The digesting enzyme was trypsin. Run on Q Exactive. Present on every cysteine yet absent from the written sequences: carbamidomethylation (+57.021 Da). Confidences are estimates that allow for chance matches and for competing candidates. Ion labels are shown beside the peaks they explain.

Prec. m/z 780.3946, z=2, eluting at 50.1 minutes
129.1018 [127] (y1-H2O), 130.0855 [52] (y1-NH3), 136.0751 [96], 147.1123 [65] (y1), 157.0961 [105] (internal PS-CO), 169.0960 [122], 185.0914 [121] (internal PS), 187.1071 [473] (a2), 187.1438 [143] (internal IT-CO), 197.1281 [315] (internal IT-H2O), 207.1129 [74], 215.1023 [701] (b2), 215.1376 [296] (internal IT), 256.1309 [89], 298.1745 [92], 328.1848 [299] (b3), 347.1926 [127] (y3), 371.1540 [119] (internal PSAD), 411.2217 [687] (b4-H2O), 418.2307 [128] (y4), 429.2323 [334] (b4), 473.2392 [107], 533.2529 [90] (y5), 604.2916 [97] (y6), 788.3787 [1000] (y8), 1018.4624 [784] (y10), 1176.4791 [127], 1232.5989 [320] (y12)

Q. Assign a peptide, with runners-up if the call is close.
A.
1. DVITITEPSADAAEK | firm, 99%

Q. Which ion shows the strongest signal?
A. The annotation at m/z 788.3787 is y8, which stands for the last 8 residues (PSADAAEK), charge 1+.

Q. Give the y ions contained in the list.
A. y1, y3, y4, y5, y6, y8, y10 and y12.

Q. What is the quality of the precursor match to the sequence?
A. With a calculated m/z of 780.3936, the error comes to +1.3 ppm.

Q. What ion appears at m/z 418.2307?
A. m/z 418.2307, ion y4, the last 4 residues (AAEK), charge 1+.